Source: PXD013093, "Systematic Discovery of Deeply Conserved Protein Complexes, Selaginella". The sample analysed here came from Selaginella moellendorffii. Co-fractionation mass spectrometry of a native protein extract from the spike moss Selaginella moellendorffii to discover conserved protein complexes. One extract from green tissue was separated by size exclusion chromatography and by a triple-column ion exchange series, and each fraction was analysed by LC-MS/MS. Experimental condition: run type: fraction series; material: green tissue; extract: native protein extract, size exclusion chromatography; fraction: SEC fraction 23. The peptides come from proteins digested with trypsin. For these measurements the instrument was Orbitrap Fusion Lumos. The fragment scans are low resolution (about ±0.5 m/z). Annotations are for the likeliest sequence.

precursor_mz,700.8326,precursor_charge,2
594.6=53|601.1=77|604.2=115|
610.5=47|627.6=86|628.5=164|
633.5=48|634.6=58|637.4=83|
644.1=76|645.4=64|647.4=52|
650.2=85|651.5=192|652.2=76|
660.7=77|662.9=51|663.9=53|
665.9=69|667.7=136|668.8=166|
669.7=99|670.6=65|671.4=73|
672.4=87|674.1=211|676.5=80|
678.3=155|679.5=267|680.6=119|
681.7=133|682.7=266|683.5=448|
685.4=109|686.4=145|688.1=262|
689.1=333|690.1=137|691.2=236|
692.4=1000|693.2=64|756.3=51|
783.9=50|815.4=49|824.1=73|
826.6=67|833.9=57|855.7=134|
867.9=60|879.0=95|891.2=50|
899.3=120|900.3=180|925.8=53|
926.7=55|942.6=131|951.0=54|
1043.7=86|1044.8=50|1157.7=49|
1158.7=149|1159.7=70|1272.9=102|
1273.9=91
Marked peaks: {"y_6": 855.7, "y_7": 942.6, "y_8": 1043.7, "y_8 iso1": 1044.8, "y_9": 1158.7, "y_9 iso1": 1159.7, "y_10": 1272.9, "y_10 iso1": 1273.9}
Peptide call: KNDTSYQNFQR - very high
PTMs: none | Calculated monoisotopic mass: 1399.6480 Da | Error: +1.9 ppm | Explained intensity: 10% | Backbone bonds with an ion: 5 of 10 | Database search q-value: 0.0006 | Source protein: pyruvate decarboxylase (SELMODRAFT_157772, D8SRV3) | Residues whose order the peaks leave open: Y6-R11